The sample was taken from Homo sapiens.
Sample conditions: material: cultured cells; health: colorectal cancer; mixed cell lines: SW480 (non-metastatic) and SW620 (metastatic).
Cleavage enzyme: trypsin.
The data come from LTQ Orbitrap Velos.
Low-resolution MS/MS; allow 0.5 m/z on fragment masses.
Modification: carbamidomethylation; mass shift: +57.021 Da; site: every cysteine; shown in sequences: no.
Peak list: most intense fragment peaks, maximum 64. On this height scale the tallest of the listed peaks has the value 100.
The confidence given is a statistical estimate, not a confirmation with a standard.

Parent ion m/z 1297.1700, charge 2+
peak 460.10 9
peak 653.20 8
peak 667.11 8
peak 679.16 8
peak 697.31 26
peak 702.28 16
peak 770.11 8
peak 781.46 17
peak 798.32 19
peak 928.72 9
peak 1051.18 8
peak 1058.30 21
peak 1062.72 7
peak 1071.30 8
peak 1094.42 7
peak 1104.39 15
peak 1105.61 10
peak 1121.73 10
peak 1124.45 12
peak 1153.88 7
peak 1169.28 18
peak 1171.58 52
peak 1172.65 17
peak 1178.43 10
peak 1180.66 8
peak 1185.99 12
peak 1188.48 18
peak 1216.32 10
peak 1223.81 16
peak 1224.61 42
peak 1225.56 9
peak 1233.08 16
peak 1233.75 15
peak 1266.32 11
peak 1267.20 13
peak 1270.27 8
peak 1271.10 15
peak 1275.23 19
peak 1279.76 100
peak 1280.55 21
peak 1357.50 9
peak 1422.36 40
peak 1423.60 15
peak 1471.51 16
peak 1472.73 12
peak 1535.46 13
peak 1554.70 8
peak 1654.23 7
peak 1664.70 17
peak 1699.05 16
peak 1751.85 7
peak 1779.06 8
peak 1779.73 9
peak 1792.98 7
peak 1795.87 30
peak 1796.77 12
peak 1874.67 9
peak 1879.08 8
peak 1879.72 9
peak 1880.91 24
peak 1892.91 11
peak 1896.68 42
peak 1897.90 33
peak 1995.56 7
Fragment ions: 460.10 = y(4)+, 702.28 = y(6)+ +NQ, 1058.30 = y(9)+ +EKV, 1171.58 = y(10)+ +I, 1357.50 = y(12)+ +AD, 1471.51 = y(13)+ +N, 1699.05 = y(15)+ +KV, 1795.87 = y(16)+ +P, 1896.68 = y(17)+ +T, 1071.30 = y(19)++ +ED, 1121.73 = y(20)++ +T, 697.31 = b(6)+, 798.32 = b(7)+ +T, 1422.36 = b(13)+, 1535.46 = b(14)+ +I, 1664.70 = b(15)+ +E, 1792.98 = b(16)+ +K, 1124.45 = b(20)++, 1188.48 = b(21)++ +Q, 1224.61 = b(22)++ +A, 1879.08 = y(17)-H2O+, 679.16 = b(6)-H2O+, 1104.39 = b(10)-H2O+, 770.11 = a(7)+, 1094.42 = a(10)+, 1172.65 = y(10)+ isotope, 1796.77 = y(16)+ isotope
Top hit: THLTEDTPKVNADIEKVNQNQAK 99%
PTMs: none
Formula: C109H181N33O40
Error: +4.3 ppm
Intensity explained: 48%
Cleavages seen: 16 of 22
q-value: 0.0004
Protein: Sterol-4-alpha-carboxylate 3-dehydrogenase, decarboxylating (NSDHL, Q15738)
Residues: 16-38
Protein's organism: Homo sapiens
Neutral mass: 2592.325 Da
Order taken from the database: T1-L3, E5-D6, K9-V10, A12-D13, N18-Q19